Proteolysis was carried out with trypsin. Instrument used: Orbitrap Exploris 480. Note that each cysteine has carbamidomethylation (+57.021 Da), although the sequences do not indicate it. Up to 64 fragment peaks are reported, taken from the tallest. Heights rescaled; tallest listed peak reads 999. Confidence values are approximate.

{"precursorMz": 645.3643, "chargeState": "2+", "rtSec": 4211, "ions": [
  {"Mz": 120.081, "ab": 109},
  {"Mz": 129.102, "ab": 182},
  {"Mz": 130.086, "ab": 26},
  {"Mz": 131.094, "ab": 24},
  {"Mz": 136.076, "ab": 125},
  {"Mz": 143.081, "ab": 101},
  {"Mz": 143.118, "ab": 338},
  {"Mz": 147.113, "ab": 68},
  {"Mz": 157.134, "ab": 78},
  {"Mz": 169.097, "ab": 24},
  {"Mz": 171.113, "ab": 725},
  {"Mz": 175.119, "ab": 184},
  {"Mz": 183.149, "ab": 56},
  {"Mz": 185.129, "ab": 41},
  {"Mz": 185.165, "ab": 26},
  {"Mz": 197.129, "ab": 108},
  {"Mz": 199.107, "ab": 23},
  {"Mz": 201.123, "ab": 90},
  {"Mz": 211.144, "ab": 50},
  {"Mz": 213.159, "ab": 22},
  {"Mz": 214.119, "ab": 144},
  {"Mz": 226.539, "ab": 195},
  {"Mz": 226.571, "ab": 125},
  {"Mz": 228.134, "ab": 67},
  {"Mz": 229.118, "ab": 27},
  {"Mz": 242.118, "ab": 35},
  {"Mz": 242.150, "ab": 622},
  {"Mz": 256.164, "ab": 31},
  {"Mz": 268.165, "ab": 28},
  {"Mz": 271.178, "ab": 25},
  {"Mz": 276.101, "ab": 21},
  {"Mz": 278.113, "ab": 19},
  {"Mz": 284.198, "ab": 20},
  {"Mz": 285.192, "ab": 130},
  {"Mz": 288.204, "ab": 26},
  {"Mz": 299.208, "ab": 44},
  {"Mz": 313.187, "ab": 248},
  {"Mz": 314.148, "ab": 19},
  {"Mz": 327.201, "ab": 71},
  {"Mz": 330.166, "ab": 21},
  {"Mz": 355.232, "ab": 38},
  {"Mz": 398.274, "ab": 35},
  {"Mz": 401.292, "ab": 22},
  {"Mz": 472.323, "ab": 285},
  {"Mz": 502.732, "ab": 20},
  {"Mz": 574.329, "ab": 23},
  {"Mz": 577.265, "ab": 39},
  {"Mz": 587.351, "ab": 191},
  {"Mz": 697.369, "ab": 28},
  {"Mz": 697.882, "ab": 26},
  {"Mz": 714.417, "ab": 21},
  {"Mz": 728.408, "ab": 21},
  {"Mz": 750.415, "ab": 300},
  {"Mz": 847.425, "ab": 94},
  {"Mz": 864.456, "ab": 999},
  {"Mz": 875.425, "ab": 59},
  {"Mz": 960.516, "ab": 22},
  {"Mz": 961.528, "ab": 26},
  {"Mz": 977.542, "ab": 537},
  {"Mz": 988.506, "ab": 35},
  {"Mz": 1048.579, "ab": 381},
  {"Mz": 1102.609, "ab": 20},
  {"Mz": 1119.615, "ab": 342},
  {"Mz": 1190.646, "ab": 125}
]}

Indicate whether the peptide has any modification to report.
The answer is no.

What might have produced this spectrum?
VAAAINYDALIR 0.99

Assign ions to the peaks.
136.076 Imm-Y
143.081 int(AA)
143.118 a2
157.134 int(AI-CO)
171.113 b2
175.119 y1
185.129 int(AI)
214.119 int(AAA)
228.134 int(IN)
242.150 b3
256.164 int(AAI)
271.178 y2-NH3
278.113 int(NY)
285.192 a4
288.204 y2
313.187 b4
327.201 int(AAAI)
472.323 y4
587.351 y5
750.415 y6
847.425 y7-NH3
864.456 y7
960.516 y8-NH3
961.528 y8-NH3+i
977.542 y8
1048.579 y9
1119.615 y10
1190.646 y11